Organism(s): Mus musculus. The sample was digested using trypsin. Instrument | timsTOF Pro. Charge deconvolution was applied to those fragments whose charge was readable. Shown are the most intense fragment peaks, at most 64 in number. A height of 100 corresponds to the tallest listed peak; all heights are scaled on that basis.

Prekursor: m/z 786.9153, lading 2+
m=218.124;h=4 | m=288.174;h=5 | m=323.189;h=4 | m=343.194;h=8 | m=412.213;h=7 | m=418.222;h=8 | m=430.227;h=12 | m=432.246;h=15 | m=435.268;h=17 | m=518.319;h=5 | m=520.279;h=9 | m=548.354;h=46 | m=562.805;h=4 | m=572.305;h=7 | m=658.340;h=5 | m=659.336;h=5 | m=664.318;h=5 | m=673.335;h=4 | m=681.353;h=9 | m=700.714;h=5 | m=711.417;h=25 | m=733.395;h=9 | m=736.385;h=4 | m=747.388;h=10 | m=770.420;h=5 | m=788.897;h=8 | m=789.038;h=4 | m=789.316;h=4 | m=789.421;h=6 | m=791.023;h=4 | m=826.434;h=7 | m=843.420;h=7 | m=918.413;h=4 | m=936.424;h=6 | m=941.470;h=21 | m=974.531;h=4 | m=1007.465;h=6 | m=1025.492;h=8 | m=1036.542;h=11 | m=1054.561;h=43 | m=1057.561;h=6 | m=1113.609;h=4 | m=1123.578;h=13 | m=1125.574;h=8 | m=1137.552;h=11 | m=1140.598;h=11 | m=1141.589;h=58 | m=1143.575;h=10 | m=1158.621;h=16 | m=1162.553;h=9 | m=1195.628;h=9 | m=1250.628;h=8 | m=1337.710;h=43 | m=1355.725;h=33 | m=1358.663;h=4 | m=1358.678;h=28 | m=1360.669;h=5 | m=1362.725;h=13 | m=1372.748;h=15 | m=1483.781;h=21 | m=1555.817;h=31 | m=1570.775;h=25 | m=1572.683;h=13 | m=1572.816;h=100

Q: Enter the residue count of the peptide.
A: 13 residues in total.

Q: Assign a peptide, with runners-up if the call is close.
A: HALIIYDDLSK(+86.04)QA (prob. 0.90)

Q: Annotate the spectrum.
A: internal SK(+86.04)Q = 430.227, y3 = 432.246, b4 = 435.268, b5 = 548.354, b6 = 711.417, b12-18(2+) = 733.395, y6 = 747.388, b7 = 826.434, b8 = 941.470, y8-18 = 1007.465, y8 = 1025.492, b9-18 = 1036.542, b9 = 1054.561, b10-18 = 1123.578, b10 = 1141.589, b11-18 = 1337.710, b11 = 1355.725, b12 = 1483.781